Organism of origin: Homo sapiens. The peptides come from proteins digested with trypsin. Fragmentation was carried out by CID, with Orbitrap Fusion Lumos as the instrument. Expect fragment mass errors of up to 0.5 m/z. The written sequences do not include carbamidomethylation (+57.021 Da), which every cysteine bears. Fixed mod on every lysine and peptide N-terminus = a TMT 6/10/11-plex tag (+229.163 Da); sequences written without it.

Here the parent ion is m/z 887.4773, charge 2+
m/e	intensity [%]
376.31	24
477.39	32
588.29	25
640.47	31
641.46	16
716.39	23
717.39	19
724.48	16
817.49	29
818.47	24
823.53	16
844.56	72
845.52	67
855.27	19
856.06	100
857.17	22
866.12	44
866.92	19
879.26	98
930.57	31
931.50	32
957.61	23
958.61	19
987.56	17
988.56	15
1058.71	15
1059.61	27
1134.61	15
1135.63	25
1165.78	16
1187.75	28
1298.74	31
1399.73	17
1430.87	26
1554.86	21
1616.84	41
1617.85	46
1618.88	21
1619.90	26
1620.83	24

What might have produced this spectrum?
1. DNEQTIGFYTK, probability 0.99

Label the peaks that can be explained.
844.56 [y5], 477.39 [y2], 1298.74 [y9-NH3], 640.47 [y3], 930.57 [b6], 817.49 [b5], 588.29 [b3], 376.31 [y1], 716.39 [b4], 957.61 [y6], 987.56 [b7], 641.46 [y3 isotope], 1058.71 [y7], 1134.61 [b8]

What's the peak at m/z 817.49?
m/z 817.49 is assigned as b5, that is, the first 5 residues (DNEQT), charge 1+.

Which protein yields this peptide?
Mitogen-activated protein kinase kinase kinase 5 (MAP3K5, Q99683), residues 775 to 785.

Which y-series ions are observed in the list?
y1, y2, y3, y5, y6 and y7.